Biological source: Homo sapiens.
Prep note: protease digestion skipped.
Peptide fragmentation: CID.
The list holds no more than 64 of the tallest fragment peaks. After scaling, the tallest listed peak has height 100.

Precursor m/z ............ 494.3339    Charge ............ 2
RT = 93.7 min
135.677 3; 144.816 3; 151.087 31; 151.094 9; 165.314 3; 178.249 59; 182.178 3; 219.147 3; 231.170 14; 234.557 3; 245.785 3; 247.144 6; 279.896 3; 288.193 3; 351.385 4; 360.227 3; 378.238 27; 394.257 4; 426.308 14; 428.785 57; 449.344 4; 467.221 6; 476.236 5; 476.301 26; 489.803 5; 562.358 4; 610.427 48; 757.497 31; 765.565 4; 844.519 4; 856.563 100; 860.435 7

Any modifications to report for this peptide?
None to report.

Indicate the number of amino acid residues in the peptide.
The peptide has 9 residues.

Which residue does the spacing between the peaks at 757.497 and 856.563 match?
The match is valine (V): gap 99.066, residue mass 99.068.

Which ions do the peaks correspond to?
y2: 231.170
y3: 378.238
y5: 562.358
b4: 426.308
b6: 610.427
b7: 757.497
b8: 856.563
b8 2+: 428.785
y3-H2O: 360.227
int(FV-CO): 219.147
int(FV): 247.144

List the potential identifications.
KLALAIFVI
Confidence: 99%

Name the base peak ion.
The peak at m/z 856.563 is the ion b8, which here means the first 8 residues (KLALAIFV), charge 1+.

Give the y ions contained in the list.
y2, y3 and y5.

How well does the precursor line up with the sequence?
Since the calculated m/z is 494.3337, the error works out to +0.4 ppm.

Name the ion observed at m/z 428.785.
Assignment for m/z 428.785: b8 2+, i.e. the first 8 residues (KLALAIFV), charge 2+.